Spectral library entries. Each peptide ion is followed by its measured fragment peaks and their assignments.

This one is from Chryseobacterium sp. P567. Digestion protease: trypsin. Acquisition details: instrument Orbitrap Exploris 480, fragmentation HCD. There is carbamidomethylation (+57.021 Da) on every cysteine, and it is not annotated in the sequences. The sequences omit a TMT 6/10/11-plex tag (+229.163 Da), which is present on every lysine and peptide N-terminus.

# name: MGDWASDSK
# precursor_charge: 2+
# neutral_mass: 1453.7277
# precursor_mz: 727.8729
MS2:
110.071 ... 0.03, 173.149 ... 0.06, 175.156 ... 0.05, 186.153 ... 0.03, 188.159 ... 0.05, 202.078 ... 0.18, 230.170 ... 0.81 <cleaved tag>, 247.107 ... 0.03, 248.180 ... 0.02, 333.216 ... 0.14 <a(1)>,
361.210 ... 0.23 <b(1)>, 376.275 ... 0.27 <y(1)>, 418.232 ... 0.07 <b(2)>, 432.283 ... 0.02, 435.260 ... 0.03, 436.241 ... 0.12, 460.279 ... 0.05, 461.275 ... 0.08, 463.307 ... 0.35 <y(2)>, 491.301 ... 0.04,
533.259 ... 1.00 <b(3)>, 535.257 ... 0.04, 574.321 ... 0.02, 578.334 ... 0.04 <y(3)>, 615.328 ... 0.05, 638.369 ... 0.02, 665.366 ... 0.09 <y(4)>, 696.410 ... 0.09, 703.365 ... 0.03, 719.372 ... 0.06,
719.875 ... 0.07, 720.332 ... 0.04, 736.402 ... 0.09 <y(5)>, 752.410 ... 0.02, 753.412 ... 0.02, 766.356 ... 0.02, 767.359 ... 0.02, 790.376 ... 0.02 <b(5)>, 791.377 ... 0.04, 817.407 ... 0.03,
904.470 ... 0.02 <y(6)-H2O>, 905.470 ... 0.03, 922.481 ... 0.40 <y(6)>, 923.484 ... 0.58, 965.479 ... 0.02, 992.419 ... 0.05, 993.435 ... 0.12, 995.497 ... 0.02, 996.502 ... 0.04, 1038.508 ... 0.05,
1079.494 ... 0.04, 1080.501 ... 0.08, 1081.485 ... 0.02, 1094.536 ... 0.05 <y(8)>, 1095.544 ... 0.12, 1098.493 ... 0.03, 1225.586 ... 0.02, 1226.589 ... 0.08, 1236.684 ... 0.02, 1280.611 ... 0.05,
1283.615 ... 0.03, 1297.628 ... 0.18, 1298.627 ... 0.28, 1300.626 ... 0.21
Estimated probability: 0.99

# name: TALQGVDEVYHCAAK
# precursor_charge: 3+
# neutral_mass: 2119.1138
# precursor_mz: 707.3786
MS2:
110.071 ... 0.84 <immonium H>, 136.076 ... 0.31 <immonium Y>, 155.093 ... 0.04, 175.156 ... 0.04, 176.159 ... 0.05, 188.160 ... 0.06, 202.078 ... 0.33, 230.170 ... 0.77 <cleaved tag>, 245.077 ... 0.14 <int DE>, 248.181 ... 0.05,
272.124 ... 0.07 <int GVD>, 273.135 ... 0.06 <int YH-CO>, 298.097 ... 0.08 <int HC>, 301.130 ... 0.12 <int YH>, 322.202 ... 0.05, 329.239 ... 0.07, 331.218 ... 0.09 <b(1)>, 350.713 ... 0.08, 359.212 ... 0.06, 376.276 ... 0.42 <y(1)>,
400.247 ... 0.09, 402.255 ... 0.11 <b(2)>, 408.223 ... 0.41 <y(5)^2+>, 447.313 ... 0.30 <y(2)>, 457.760 ... 0.05, 473.329 ... 0.08, 489.755 ... 0.12 <y(6)^2+>, 515.339 ... 0.23 <b(3)>, 518.350 ... 0.61 <y(3)>, 523.345 ... 0.06,
530.349 ... 0.10, 603.811 ... 0.07 <y(8)^2+>, 608.374 ... 0.05, 621.307 ... 0.05, 622.312 ... 0.11, 643.398 ... 0.28 <b(4)>, 658.390 ... 0.05, 678.379 ... 1.00 <y(4)>, 690.344 ... 0.05, 698.403 ... 0.10,
698.902 ... 0.14, 700.419 ... 0.28 <b(5)>, 721.878 ... 0.09 <b(11)^2+>, 730.390 ... 0.05, 735.407 ... 0.05, 736.407 ... 0.07, 756.388 ... 0.05, 787.895 ... 0.07, 791.508 ... 0.04, 799.489 ... 0.18 <b(6)>,
815.439 ... 0.42 <y(5)>, 883.478 ... 0.04, 914.512 ... 0.36 <b(7)>, 978.501 ... 0.24 <y(6)>, 982.002 ... 0.09, 1015.564 ... 0.07 <a(8)>, 1043.555 ... 0.60 <b(8)>, 1114.628 ... 0.05 <a(9)>, 1142.625 ... 0.43 <b(9)>, 1184.652 ... 0.05,
1254.686 ... 0.07, 1255.691 ... 0.22, 1256.692 ... 0.28, 1305.687 ... 0.29 <b(10)>
Estimated probability: 0.99

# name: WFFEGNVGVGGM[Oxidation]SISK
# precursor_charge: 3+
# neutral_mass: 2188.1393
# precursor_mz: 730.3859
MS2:
110.071 ... 0.05, 120.081 ... 0.17 <immonium F>, 136.076 ... 0.06, 172.072 ... 0.05 <int GN>, 202.078 ... 0.10, 230.170 ... 0.55 <cleaved tag>, 248.181 ... 0.07, 262.085 ... 0.06 <int GGM[Oxidation]>, 315.259 ... 0.07, 331.107 ... 0.07,
343.254 ... 0.16, 375.273 ... 0.05, 376.276 ... 0.52 <y(1)>, 416.250 ... 0.11 <b(1)>, 431.245 ... 0.05, 456.338 ... 0.11, 463.307 ... 1.00 <y(2)>, 475.344 ... 0.24, 501.287 ... 0.10, 502.290 ... 0.19,
555.285 ... 0.06, 563.318 ... 0.19 <b(2)>, 569.422 ... 0.07, 576.392 ... 0.24 <y(3)>, 588.427 ... 0.12, 589.328 ... 0.07, 600.354 ... 0.07, 601.358 ... 0.33, 617.322 ... 0.18, 617.373 ... 0.06,
656.455 ... 0.05, 663.423 ... 0.39 <y(4)>, 688.362 ... 0.19, 691.419 ... 0.05, 702.405 ... 0.30, 710.387 ... 0.18 <b(3)>, 722.433 ... 0.05, 774.506 ... 0.12, 803.482 ... 0.09 <y(6)-CH4SO>, 839.427 ... 0.21 <b(4)>,
845.543 ... 0.11, 860.502 ... 0.27 <y(7)-CH4SO>, 874.439 ... 0.18, 891.535 ... 0.09, 896.448 ... 0.20 <b(5)>, 924.501 ... 0.13 <y(7)>, 982.497 ... 0.10 <a(6)>, 985.613 ... 0.08, 987.523 ... 0.18, 1004.617 ... 0.08,
1010.492 ... 0.58 <b(6)>, 1016.593 ... 0.07 <y(9)-CH4SO>, 1081.572 ... 0.07 <a(7)>, 1086.592 ... 0.13, 1109.560 ... 0.12 <b(7)>, 1117.703 ... 0.08, 1166.582 ... 0.28 <b(8)>, 1232.698 ... 0.08, 1265.652 ... 0.07 <b(9)>, 1302.833 ... 0.07,
1304.722 ... 0.15, 1305.726 ... 0.15, 1306.741 ... 0.18, 1307.742 ... 0.25
Estimated probability: 0.99

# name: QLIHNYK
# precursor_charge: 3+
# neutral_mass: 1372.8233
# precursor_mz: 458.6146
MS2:
110.071 ... 1.00 <immonium H>, 136.075 ... 0.02 <immonium Y>, 155.093 ... 0.01, 166.061 ... 0.02, 202.078 ... 0.05, 207.087 ... 0.01, 216.065 ... 0.01, 230.170 ... 0.16 <cleaved tag>, 235.082 ... 0.01, 250.118 ... 0.02,
252.109 ... 0.05 <int HN>, 278.704 ... 0.01, 313.243 ... 0.01, 330.233 ... 0.04 <a(1)>, 339.237 ... 0.02, 347.234 ... 0.05, 357.225 ... 0.01, 358.229 ... 0.31 <b(1)>, 361.232 ... 0.12 <b(4)^2+>, 369.745 ... 0.01,
376.276 ... 0.25 <y(1)>, 387.211 ... 0.04 <y(4)-NH3^2+>, 395.723 ... 0.08 <y(4)^2+>, 418.253 ... 0.09 <b(5)^2+>, 418.749 ... 0.03, 443.318 ... 0.07 <a(2)>, 452.940 ... 0.07 <parent-NH3^3+>, 470.313 ... 0.02, 471.312 ... 0.64 <b(2)>, 521.329 ... 0.01 <y(2)-H2O>,
538.336 ... 0.01, 539.339 ... 0.30 <y(2)>, 549.323 ... 0.02, 556.402 ... 0.07 <a(3)>, 583.393 ... 0.02, 584.396 ... 0.58 <b(3)>, 599.842 ... 0.01, 600.343 ... 0.02, 608.356 ... 0.01, 608.856 ... 0.03,
619.330 ... 0.02, 636.355 ... 0.09 <y(3)-NH3>, 652.381 ... 0.01, 653.381 ... 0.39 <y(3)>, 664.349 ... 0.05, 693.459 ... 0.01 <a(4)>, 721.456 ... 0.03 <b(4)>, 773.415 ... 0.03 <y(4)-NH3>, 790.439 ... 0.07 <y(4)>, 801.407 ... 0.02
Estimated probability: 0.99

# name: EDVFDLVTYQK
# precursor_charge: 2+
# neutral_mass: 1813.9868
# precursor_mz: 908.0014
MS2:
110.071 ... 0.24, 120.081 ... 0.08 <immonium F>, 136.076 ... 0.17 <immonium Y>, 159.092 ... 0.05, 173.149 ... 0.06, 175.156 ... 0.06, 183.149 ... 0.08, 188.160 ... 0.06, 202.078 ... 0.23, 230.170 ... 1.00 <cleaved tag>,
248.181 ... 0.22, 269.160 ... 0.05, 331.218 ... 0.14 <a(1)>, 359.213 ... 0.22 <b(1)>, 376.276 ... 0.49 <y(1)>, 402.256 ... 0.06, 474.240 ... 0.98 <b(2)>, 487.306 ... 0.05 <y(2)-NH3>, 504.334 ... 0.32 <y(2)>, 545.312 ... 0.08 <a(3)>,
573.308 ... 0.32 <b(3)>, 667.397 ... 0.25 <y(3)>, 692.381 ... 0.06 <a(4)>, 720.377 ... 0.14 <b(4)>, 742.431 ... 0.07, 768.445 ... 0.40 <y(4)>, 799.450 ... 0.06, 816.135 ... 0.04, 835.402 ... 0.82 <b(5)>, 840.149 ... 0.04,
863.495 ... 0.06, 867.514 ... 0.18 <y(5)>, 886.489 ... 0.09, 899.496 ... 0.19, 920.488 ... 0.04 <a(6)>, 948.487 ... 0.34 <b(6)>, 949.490 ... 0.34 <b(6) iso1>, 980.598 ... 0.27 <y(6)>, 981.601 ... 0.29 <y(6) iso1>, 1019.546 ... 0.05,
1047.555 ... 0.25 <b(7)>, 1048.558 ... 0.31 <b(7) iso1>, 1095.624 ... 0.10 <y(7)>, 1096.628 ... 0.12 <y(7) iso1>, 1105.584 ... 0.05, 1130.593 ... 0.08 <b(8)-H2O>, 1131.593 ... 0.13, 1133.580 ... 0.11, 1148.604 ... 0.10 <b(8)>, 1149.606 ... 0.14 <b(8) iso1>,
1242.694 ... 0.10 <y(8)>, 1243.697 ... 0.22, 1294.657 ... 0.08, 1312.678 ... 0.05, 1341.748 ... 0.05, 1342.762 ... 0.17, 1440.731 ... 0.09, 1457.781 ... 0.11, 1458.749 ... 0.05, 1586.835 ... 0.07,
1641.844 ... 0.05, 1643.851 ... 0.05, 1657.872 ... 0.11, 1658.873 ... 0.24
Estimated probability: 0.99

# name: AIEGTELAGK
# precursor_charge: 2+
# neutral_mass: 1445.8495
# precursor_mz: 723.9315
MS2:
114.842 ... 0.02, 143.305 ... 0.04, 143.417 ... 0.03, 143.529 ... 0.03, 143.639 ... 0.03, 173.149 ... 0.06, 175.156 ... 0.05, 186.153 ... 0.04, 188.159 ... 0.06, 202.078 ... 0.31,
229.167 ... 0.03, 230.170 ... 1.00 <cleaved tag>, 273.212 ... 0.28 <a(1)>, 301.207 ... 0.83 <b(1)>, 376.276 ... 0.21 <y(1)>, 383.193 ... 0.02, 386.296 ... 0.19 <a(2)>, 414.291 ... 0.48 <b(2)>, 433.297 ... 0.53 <y(2)>, 504.334 ... 0.48 <y(3)>,
515.338 ... 0.12 <a(3)>, 543.334 ... 0.56 <b(3)>, 600.355 ... 0.14 <b(4)>, 617.418 ... 0.39 <y(4)>, 646.874 ... 0.02, 657.376 ... 0.03, 673.407 ... 0.09 <a(5)>, 683.390 ... 0.02 <b(5)-H2O>, 692.918 ... 0.02, 700.930 ... 0.03,
701.403 ... 0.18 <b(5)>, 701.918 ... 0.16, 714.926 ... 0.30 <parent-H2O^2+>, 728.448 ... 0.03 <y(5)-H2O>, 746.463 ... 0.20 <y(5)>, 749.414 ... 0.02, 786.414 ... 0.03, 802.451 ... 0.11 <a(6)>, 812.431 ... 0.06 <b(6)-H2O>, 829.497 ... 0.02 <y(6)-H2O>,
830.444 ... 0.51 <b(6)>, 847.506 ... 0.13 <y(6)>, 877.447 ... 0.02, 886.517 ... 0.03 <y(7)-H2O>, 904.529 ... 0.57 <y(7)>, 915.528 ... 0.05 <a(7)>, 925.521 ... 0.02 <b(7)-H2O>, 943.529 ... 0.39 <b(7)>, 986.569 ... 0.03 <a(8)>, 1014.565 ... 0.36 <b(8)>,
1033.571 ... 0.51 <y(8)>, 1071.587 ... 0.12 <b(9)>, 1088.610 ... 0.02, 1089.598 ... 0.10, 1146.656 ... 0.40 <y(9)>, 1199.678 ... 0.03, 1217.693 ... 0.25, 1270.715 ... 0.03, 1271.714 ... 0.09, 1274.723 ... 0.09,
1288.730 ... 0.32, 1289.731 ... 0.81, 1291.739 ... 0.53, 1292.737 ... 0.71
Estimated probability: 0.99